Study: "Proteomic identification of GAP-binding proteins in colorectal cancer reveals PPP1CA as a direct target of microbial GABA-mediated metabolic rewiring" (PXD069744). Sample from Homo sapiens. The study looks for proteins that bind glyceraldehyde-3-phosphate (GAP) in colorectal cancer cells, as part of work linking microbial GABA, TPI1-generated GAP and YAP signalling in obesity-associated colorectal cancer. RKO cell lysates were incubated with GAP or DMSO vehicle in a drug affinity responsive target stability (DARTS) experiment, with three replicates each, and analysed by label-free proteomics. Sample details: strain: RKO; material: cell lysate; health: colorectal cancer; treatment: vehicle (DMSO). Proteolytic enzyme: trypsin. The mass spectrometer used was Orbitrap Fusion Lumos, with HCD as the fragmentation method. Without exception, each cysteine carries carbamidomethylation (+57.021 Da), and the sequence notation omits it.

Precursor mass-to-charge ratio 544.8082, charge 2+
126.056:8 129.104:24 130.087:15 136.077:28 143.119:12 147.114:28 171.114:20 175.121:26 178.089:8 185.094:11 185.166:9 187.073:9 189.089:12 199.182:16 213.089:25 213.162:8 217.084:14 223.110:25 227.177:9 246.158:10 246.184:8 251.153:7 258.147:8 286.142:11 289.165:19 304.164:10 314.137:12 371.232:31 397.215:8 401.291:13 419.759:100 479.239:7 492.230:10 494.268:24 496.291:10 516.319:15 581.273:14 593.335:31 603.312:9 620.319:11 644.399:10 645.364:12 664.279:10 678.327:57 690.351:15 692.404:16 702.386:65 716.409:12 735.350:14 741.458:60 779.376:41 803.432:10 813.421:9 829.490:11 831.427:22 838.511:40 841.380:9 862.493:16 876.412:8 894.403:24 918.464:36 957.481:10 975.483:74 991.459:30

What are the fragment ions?
| m/z | ion |
|---|---|
| 147.114 | y1 |
| 246.184 | y2 |
| 644.399 | y6 |
| 741.458 | y7 |
| 371.232 | y7 2+ |
| 838.511 | y8 |
| 419.759 | y8 2+ |
| 129.104 | y1-H2O |
| 130.087 | y1-NH3 |
| 223.110 | a2 |
| 397.215 | internal PAEV |
| 494.268 | internal PPAEV |
| 593.335 | internal PPAEVV |
| 136.077 | immonium Y |

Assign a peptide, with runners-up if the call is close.
YSPPAEVVVK
ID confidence: confident

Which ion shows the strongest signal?
You are looking at y8 2+ at m/z 419.759, which corresponds to the last 8 residues (PPAEVVVK), charge 2+.

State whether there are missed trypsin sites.
None present.

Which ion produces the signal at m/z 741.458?
The m/z 741.458 peak is y7, meaning the last 7 residues (PAEVVVK), charge 1+.

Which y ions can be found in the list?
y1, y2, y6, y7 and y8.